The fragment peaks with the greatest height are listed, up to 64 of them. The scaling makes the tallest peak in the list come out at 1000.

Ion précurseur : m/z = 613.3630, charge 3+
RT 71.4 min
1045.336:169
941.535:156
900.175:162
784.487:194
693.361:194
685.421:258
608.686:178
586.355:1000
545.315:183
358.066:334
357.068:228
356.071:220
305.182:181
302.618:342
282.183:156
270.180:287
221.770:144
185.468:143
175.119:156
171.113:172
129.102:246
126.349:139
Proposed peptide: VGLIGVGSSGVQVVPAIASK
Reliability: 90%
Other candidates: none close
Theoretical neutral mass: 1837.0673 Da; Error: -0.1 ppm; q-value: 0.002
Assignments:
- 129.102: a2
- 171.113: int GL
- 270.180: b3
- 282.183: int PAI
- 305.182: y3
- 586.355: y6
- 685.421: y7
- 784.487: y8

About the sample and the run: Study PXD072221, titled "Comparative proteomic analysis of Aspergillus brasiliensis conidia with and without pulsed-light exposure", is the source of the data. The origin of the sample is Aspergillus brasiliensis CBS 101740. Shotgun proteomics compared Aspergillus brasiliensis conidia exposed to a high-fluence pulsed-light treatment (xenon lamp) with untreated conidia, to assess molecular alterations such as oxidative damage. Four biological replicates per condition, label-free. Sample conditions: strain: CBS 101740; material: conidia; treatment: untreated control; dose: 0 J/cm2. Cleavage enzyme: trypsin. The instrument in this experiment was Q Exactive HF.